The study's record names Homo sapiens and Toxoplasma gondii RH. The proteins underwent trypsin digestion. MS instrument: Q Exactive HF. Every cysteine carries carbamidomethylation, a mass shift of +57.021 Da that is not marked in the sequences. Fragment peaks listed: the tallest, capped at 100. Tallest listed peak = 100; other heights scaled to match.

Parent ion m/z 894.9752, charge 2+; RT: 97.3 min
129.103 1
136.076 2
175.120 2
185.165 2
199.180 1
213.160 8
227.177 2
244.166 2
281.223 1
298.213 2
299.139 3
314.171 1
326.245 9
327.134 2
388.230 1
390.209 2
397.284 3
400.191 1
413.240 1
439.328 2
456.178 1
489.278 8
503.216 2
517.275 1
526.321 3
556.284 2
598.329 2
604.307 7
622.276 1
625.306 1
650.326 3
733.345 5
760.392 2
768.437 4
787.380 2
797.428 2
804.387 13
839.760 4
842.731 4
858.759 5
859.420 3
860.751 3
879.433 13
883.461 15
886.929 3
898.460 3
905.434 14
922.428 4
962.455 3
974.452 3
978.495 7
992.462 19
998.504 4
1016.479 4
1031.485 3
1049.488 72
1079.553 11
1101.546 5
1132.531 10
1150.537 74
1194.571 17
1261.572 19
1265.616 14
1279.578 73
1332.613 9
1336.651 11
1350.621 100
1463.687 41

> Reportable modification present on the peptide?
No, nothing to report.

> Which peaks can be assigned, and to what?
175.12,y1+ +R
390.21,y3+ +TN
489.28,y4+ +V
604.31,y5+ +D
733.35,y6+ +E
804.39,y7+ +A
905.43,y8+ +T
992.46,y9+ +S
1049.49,y10+ +G
1150.54,y11+ +T
1279.58,y12+ +E
1350.62,y13+ +A
1463.69,y14+ +L
213.16,b2+ +IV
326.25,b3+ +I
439.33,b4+ +L
974.45,y9-H2O+
1031.49,y10-H2O+
1132.53,y11-H2O+
1261.57,y12-H2O+
1332.61,y13-H2O+
185.17,a2+
199.18,internal-IL-CO
227.18,internal-IL
298.21,internal-ILA
314.17,internal-LAE
397.28,internal-VILA

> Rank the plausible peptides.
IVILAETGSTAEDVTNR - confident

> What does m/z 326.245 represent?
m/z 326.245 = b3+; the first 3 residues (IVI), charge 1+.

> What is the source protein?
C3H1-type domain-containing protein (BN1205_107870, V4YKS0, Toxoplasma gondii), residues 749 to 765.